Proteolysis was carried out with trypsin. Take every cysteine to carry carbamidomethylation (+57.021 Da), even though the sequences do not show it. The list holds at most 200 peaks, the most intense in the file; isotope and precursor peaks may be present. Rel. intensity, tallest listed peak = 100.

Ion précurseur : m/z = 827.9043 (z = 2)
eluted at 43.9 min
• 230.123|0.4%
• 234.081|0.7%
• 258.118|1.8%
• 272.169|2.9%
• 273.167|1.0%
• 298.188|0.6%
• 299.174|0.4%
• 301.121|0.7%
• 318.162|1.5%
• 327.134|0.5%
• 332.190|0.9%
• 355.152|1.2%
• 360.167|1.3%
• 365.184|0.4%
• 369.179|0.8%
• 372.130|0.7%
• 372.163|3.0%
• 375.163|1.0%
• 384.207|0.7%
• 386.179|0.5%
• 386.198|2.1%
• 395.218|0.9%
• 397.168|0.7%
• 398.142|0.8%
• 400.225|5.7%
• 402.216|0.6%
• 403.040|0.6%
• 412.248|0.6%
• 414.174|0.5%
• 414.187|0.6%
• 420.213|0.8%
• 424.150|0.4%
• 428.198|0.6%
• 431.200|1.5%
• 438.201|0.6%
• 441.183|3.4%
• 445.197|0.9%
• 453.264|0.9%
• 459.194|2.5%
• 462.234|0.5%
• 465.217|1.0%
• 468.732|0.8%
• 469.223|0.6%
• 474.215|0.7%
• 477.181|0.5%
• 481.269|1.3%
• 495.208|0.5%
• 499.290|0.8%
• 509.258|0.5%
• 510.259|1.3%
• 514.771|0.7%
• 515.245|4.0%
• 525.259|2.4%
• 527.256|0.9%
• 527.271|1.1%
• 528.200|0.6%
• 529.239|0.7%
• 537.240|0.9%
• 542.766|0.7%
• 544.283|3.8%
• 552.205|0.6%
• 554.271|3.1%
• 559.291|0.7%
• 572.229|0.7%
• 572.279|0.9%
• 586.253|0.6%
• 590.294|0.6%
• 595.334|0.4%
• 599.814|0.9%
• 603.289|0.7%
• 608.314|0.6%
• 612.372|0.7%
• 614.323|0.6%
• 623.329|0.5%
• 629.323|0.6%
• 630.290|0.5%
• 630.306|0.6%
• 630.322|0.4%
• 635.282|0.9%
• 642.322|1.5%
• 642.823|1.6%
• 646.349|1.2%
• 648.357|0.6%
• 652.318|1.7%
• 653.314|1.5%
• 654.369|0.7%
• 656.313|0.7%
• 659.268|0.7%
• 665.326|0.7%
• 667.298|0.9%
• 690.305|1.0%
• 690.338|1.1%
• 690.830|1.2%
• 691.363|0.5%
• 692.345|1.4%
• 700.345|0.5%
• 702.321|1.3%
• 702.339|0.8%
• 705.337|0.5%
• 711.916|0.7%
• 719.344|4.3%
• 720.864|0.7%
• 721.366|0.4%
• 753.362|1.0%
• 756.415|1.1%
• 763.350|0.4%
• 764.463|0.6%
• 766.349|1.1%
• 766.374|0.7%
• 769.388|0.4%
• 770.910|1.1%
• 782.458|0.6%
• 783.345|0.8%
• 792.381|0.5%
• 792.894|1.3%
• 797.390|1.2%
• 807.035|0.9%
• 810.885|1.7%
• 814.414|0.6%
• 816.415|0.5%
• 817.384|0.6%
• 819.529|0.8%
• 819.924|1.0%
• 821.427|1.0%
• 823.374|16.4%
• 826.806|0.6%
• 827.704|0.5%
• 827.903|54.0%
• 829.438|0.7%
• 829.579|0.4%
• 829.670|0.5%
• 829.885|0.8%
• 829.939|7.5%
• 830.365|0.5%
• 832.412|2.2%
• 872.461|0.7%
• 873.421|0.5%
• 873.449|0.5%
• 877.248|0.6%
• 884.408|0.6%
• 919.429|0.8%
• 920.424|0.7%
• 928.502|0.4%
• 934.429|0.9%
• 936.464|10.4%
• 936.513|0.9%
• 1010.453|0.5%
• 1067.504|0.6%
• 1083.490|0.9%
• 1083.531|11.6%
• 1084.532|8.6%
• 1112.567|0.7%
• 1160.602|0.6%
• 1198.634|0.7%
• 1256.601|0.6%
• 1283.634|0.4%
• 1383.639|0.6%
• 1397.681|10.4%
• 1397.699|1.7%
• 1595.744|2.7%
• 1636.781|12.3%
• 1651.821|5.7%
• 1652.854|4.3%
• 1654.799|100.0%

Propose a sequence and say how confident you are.
  AWNSLFLGNHDQPR | 99%

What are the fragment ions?
1654.799 precursor+; 827.903 precursor++; 823.374 y7+; 1083.531 y9+; 936.464 y8+; 1084.532 y9+ isotope; 400.225 y3+; 719.344 b6+; 515.245 y4+; 544.283 a5+; 441.183 b4-H2O+; 554.271 b5-H2O+; 372.163 b3+; 272.169 y2+; 459.194 b4+; 258.118 b2+; 1397.699 y12+; 652.318 y5+; 642.823 y11++ isotope; 431.200 a4+; 642.322 y11++; 702.321 b6-NH3+; 690.830 y12-NH3++; 766.349 y6+; 690.338 y12-H2O++; 572.279 b5+; 635.282 y5-NH3+; 468.732 y8++; 919.429 y8-NH3+; 920.424 y8-NH3+ isotope; 590.294 y10-NH3++; 1383.639 b12+; 814.414 b7-H2O+; 792.381 y13++; 230.123 a2+; 424.150 int(GNHD); 1283.634 y11+

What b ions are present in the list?
b2, b3, b4, b5, b6 and b12.

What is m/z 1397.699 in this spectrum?
At m/z 1397.699: y12+, corresponding to the last 12 residues (NSLFLGNHDQPR), charge 1+.

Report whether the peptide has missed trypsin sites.
No.